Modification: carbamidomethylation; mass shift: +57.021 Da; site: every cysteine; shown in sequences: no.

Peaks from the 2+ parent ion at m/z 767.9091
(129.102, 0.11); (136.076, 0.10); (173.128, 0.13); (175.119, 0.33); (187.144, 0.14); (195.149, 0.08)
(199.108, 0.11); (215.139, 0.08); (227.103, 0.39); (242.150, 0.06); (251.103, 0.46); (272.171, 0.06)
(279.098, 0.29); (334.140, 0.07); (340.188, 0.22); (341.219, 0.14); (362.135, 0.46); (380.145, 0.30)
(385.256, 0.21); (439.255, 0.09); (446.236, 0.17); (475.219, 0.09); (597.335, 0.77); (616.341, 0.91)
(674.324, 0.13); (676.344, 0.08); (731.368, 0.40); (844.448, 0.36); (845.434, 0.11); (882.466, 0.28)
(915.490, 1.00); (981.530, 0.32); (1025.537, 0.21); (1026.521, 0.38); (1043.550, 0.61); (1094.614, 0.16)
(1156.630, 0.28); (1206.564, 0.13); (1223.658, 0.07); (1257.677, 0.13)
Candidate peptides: no confident match

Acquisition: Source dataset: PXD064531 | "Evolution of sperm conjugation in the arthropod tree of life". Sample details: organism: Cuerna striata; material: spermatostyles (pooled from several males); extract: SDS-PAGE gel slice, in-gel tryptic digest; fraction: gel slice 2. Proteins were subjected to digestion with trypsin. Instrument | Orbitrap Fusion Lumos.